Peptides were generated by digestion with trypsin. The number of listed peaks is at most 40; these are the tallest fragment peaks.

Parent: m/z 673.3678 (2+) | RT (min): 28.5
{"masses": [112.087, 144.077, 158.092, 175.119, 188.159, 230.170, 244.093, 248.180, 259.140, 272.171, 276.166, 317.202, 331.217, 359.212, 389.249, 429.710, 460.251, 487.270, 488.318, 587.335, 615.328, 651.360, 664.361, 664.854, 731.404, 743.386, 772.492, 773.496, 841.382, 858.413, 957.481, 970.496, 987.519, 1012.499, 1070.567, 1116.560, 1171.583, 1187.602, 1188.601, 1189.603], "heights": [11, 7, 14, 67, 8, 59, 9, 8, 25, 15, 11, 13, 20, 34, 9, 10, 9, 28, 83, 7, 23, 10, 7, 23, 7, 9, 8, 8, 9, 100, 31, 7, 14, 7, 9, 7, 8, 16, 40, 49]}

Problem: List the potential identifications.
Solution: {"[TMT6plex]-EQQQDVITR": "high"}

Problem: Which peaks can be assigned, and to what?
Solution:
112.087,immonium R-NH3
158.092,y1-NH3+
175.119,y1+
230.170,intact tag
244.093,internal QD
259.140,y2-NH3+
276.166,y2+
331.217,a1+
359.212,b1+
389.249,y3+
487.270,b2+
488.318,y4+
587.335,a3+
615.328,b3+
664.361,parent-H2O++
664.854,parent-NH3++
731.404,y6+
743.386,b4+
841.382,b5-NH3+
858.413,b5+
957.481,b6+
970.496,y8-NH3+
987.519,y8+
1070.567,b7+

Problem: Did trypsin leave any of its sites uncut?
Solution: No missed cleavages.

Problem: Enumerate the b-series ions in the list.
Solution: b1, b2, b3, b4, b5, b6 and b7.

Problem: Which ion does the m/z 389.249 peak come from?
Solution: At m/z 389.249 the ion is y3+, which denotes the last 3 residues (ITR), charge 1+.